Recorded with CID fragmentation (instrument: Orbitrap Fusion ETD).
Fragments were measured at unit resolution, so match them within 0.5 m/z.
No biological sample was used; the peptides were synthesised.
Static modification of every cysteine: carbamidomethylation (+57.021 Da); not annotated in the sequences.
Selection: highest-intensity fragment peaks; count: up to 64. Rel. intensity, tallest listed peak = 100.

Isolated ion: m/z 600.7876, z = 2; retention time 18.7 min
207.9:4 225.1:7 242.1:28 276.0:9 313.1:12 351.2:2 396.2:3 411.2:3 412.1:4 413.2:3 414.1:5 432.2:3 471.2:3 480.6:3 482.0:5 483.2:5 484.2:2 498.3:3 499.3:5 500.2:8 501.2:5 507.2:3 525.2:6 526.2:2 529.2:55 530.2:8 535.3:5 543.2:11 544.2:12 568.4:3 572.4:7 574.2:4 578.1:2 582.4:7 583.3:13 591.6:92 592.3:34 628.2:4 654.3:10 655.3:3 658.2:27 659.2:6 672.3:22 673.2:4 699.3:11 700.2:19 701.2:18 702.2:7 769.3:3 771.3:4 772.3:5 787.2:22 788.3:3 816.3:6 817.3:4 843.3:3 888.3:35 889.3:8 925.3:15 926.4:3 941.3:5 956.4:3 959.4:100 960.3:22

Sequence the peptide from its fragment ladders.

The precursor at m/z 600.7876, charge 2+, has a neutral mass of 1199.561 Da.

y fragments, read from the C-terminus, starting with one water and one proton (19.018):
y2 276.0: +257.0 = a gap consistent with A + W, or C(+57.02) + P, or E + K/Q, or R + T
y3 432.2: +156.2 = R
y4 529.2: +97.0 = P
y5 658.2: +129.0 = E
y6 787.2: +129.0 = E
y7 888.3: +101.1 = T
y8 959.4: +71.1 = A
Gap between the last y ion and the whole peptide (MH+): 241.2 = a gap consistent with K/Q + L/I

b series, N-terminal residue first, counted from a proton (1.007):
b2 242.1: +241.1 = a gap consistent with K/Q + L/I
b3 313.1: +71.0 = A
b5 543.2: +230.1 = a gap consistent with D + D, or E + T, or M + V
b6 672.3: +129.1 = E
b8 925.3: +253.0 = a gap consistent with P + R
Last b ion to MH+ minus water: 257.3 = a gap consistent with A + W, or C(+57.02) + P, or E + K/Q, or R + T

Reading, N- to C-terminus: {241.1}ATEEPR{257.0} (unresolved stretches are given as masses).

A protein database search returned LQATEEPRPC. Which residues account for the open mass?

LQ accounts for the 241.1 gap (calc. 241.143).
PC[Carbamidomethyl] accounts for the 257.0 gap (calc. 257.083).
Its calculated mass is 1199.560 Da, and the precursor gives 1199.561.

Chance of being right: 99%
Fragment matches:
959.4 → y8
591.6 → prec-H2O 2+
529.2 → y4
888.3 → y7
242.1 → b2
658.2 → y5
787.2 → y6
960.3 → y8 isotope
672.3 → b6
925.3 → b8
544.2 → y9 2+
313.1 → b3
543.2 → b5
654.3 → b6-H2O
276.0 → y2
530.2 → y4 isotope
889.3 → y7 isotope
225.1 → b2-NH3
659.2 → y5 isotope
525.2 → b5-H2O
941.3 → y8-H2O
673.2 → b6 isotope
788.3 → y6 isotope
396.2 → b4-H2O
432.2 → y3
926.4 → b8 isotope